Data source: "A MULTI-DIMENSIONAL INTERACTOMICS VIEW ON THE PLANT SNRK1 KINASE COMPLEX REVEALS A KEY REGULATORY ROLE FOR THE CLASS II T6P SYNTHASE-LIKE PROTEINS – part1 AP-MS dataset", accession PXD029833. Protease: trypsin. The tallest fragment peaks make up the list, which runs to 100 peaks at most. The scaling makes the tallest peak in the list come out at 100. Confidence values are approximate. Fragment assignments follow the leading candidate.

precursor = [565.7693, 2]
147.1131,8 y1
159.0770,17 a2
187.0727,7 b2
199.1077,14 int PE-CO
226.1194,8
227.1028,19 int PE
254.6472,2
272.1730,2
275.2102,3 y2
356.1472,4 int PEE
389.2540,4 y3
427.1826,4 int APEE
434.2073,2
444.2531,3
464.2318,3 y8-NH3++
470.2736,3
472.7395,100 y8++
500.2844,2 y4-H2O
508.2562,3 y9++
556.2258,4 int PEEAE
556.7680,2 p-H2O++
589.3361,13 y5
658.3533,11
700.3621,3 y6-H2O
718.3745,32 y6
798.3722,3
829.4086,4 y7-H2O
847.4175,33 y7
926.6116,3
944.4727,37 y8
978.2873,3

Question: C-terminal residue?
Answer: Lysine, i.e. K.

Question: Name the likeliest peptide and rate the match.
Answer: DAPEEAENKK
Chance of being right: 0.99
Next best: -